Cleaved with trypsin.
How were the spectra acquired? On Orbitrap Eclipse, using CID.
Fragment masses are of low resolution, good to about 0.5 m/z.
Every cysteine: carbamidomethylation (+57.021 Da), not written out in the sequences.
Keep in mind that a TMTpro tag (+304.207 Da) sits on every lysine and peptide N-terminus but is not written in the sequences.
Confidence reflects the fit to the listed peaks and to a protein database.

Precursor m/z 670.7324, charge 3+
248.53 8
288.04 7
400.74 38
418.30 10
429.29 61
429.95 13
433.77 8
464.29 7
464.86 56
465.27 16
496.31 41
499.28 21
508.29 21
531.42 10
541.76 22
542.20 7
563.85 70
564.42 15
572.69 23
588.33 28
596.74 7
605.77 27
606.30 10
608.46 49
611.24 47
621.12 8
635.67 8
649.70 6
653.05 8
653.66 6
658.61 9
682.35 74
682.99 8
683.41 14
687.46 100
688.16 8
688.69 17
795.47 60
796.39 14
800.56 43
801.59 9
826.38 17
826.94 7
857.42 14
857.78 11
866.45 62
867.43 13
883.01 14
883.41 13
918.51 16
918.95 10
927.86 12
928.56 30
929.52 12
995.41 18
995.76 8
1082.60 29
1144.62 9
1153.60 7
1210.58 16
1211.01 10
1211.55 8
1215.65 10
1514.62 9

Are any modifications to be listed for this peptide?
No modification to report.

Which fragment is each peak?
y4 496.31 | y5 +D 611.24 | y6 +A 682.35 | y7 +L 795.47 | y8 +A 866.45 | y8^2 433.77 | y9 +E 995.41 | y10 +S 1082.60 | y10^2 541.76 | y11 +A 1153.60 | y12 +G 1210.58 | y12^2 605.77 | b1 +L 418.30 | b2 +L 531.42 | b3 +G 588.33 | b4 +V 687.46 | b5 +L 800.56 | b5^2 400.74 | b6 +G 857.42 | b6^2 429.29 | b7 +A 928.56 | b7^2 464.86 | b8^2 +S 508.29 | b9 +E 1144.62 | b9^2 572.69 | b10 +A 1215.65 | b10^2 608.46 | b14^2 826.38 | b15^2 +L 883.01 | b16^2 +A 918.51 | y12-H2O^2 596.74 | b8-H2O^2 499.28 | b9-H2O^2 563.85 | y7 iso1 796.39 | b5 iso1 801.59 | y8 iso1 867.43 | b7 iso1 929.52

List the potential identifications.
LLGVLGASEALADHLAR, probability 0.90

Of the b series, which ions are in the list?
b1, b2, b3, b4, b5, b6, b7, b8, b9, b10, b14, b15 and b16.

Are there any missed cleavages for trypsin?
Zero.